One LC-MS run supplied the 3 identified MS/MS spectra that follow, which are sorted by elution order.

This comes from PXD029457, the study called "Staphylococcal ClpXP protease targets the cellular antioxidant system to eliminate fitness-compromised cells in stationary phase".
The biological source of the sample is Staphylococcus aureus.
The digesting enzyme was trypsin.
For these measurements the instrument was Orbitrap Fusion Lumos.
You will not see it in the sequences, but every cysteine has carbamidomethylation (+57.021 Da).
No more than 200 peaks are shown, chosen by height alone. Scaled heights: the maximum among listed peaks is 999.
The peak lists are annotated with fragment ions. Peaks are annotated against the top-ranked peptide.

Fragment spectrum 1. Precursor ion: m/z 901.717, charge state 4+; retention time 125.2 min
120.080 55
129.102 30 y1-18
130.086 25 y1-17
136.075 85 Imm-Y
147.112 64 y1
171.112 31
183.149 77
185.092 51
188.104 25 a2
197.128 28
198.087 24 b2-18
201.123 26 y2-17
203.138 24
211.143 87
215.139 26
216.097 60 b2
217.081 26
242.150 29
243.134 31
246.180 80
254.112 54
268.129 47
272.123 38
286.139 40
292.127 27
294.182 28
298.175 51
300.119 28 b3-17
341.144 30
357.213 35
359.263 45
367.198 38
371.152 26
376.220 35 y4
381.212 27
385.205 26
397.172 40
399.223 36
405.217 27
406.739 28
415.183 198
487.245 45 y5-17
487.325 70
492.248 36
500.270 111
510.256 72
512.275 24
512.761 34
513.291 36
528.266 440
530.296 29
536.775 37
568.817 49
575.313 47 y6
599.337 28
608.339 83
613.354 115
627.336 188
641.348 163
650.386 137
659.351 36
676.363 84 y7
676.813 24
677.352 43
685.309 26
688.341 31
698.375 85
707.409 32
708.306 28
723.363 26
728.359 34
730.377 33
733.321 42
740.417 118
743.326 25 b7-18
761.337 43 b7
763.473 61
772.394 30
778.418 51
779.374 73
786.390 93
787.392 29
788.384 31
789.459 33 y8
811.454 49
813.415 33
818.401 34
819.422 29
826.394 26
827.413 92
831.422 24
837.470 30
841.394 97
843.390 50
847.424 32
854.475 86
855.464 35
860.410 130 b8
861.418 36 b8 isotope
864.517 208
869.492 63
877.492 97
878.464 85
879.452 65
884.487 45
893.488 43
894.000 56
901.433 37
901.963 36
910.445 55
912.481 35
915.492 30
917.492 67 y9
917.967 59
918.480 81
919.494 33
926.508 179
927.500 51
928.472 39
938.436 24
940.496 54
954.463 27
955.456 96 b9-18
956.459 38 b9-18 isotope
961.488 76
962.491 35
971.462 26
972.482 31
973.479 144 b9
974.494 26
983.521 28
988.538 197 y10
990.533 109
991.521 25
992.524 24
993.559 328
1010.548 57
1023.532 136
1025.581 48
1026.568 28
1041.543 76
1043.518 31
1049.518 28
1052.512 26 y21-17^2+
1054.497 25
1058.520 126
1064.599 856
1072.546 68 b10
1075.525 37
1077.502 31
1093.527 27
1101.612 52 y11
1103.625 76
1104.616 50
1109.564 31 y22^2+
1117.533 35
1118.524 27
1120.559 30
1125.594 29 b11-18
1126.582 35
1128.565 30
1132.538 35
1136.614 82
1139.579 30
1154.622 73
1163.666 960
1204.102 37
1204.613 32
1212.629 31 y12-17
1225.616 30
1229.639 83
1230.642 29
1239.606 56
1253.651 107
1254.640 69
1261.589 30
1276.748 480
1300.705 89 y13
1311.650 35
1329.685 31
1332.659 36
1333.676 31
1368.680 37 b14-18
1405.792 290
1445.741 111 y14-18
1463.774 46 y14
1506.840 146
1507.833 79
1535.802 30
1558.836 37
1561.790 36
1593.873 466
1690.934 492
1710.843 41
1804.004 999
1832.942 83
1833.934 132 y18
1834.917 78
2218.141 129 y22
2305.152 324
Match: NTTSEDIVIVAGSVPSSIPSDAYAQIAQITAQTGAK
Reliability: 90%
PTMs: none
Bond coverage: 17 of 35

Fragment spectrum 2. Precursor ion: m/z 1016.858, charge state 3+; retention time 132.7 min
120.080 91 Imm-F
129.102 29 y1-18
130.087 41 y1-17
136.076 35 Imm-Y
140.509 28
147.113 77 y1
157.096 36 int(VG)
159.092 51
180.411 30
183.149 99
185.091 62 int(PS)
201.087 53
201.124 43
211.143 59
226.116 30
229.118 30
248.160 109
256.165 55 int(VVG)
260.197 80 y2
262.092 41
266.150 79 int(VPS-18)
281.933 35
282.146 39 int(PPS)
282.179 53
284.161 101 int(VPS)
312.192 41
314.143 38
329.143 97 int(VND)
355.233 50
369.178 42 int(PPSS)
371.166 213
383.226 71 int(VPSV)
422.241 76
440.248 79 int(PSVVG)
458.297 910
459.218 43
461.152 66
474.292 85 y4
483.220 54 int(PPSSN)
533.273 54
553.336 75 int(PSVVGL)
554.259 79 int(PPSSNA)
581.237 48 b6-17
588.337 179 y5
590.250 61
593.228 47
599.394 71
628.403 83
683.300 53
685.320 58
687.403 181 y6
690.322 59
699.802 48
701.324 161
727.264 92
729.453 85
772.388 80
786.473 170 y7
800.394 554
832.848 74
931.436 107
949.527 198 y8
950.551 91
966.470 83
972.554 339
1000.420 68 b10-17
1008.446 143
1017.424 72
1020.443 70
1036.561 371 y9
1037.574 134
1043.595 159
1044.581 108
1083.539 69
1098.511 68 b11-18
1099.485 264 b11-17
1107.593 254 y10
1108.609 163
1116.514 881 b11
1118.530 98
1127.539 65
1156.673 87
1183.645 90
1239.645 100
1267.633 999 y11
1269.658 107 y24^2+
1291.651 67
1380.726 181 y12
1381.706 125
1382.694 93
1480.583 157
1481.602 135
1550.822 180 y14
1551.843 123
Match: GQMPPSSNAFVPSVVGLICASYVVNDVLK
Reliability: 99%
PTMs: only the fixed ones
Bond coverage: 14 of 28
Apparently also in the isolation window: NAQNGM[Oxidation]STSLSEEDIAEVIAGWTGIPLTK/3 at m/z 1016.83, with y2 248.160; b3 314.143; y4 458.297; y6 628.403; y7 729.453; y9 972.554; b10 1020.443; y11 1156.673; b14 1480.583

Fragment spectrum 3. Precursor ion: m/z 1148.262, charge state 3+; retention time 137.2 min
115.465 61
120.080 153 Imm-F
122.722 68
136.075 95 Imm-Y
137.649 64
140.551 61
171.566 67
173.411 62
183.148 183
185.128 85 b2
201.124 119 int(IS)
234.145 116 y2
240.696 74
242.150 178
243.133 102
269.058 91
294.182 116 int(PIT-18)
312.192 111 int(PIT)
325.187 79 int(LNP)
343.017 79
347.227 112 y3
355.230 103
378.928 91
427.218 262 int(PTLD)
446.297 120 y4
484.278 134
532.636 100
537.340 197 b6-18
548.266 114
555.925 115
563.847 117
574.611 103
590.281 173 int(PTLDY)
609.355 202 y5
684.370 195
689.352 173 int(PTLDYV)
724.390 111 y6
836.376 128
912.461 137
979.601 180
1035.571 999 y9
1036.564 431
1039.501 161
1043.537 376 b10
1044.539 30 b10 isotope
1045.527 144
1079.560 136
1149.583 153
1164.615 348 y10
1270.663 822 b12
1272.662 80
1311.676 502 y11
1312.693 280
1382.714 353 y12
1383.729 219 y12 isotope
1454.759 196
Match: IAVGLTLDEMLNPITGTSYAAFEPTLDYVISK
Reliability: 90%
PTMs: none
Bond coverage: 12 of 31
Protein's organism: Staphylococcus aureus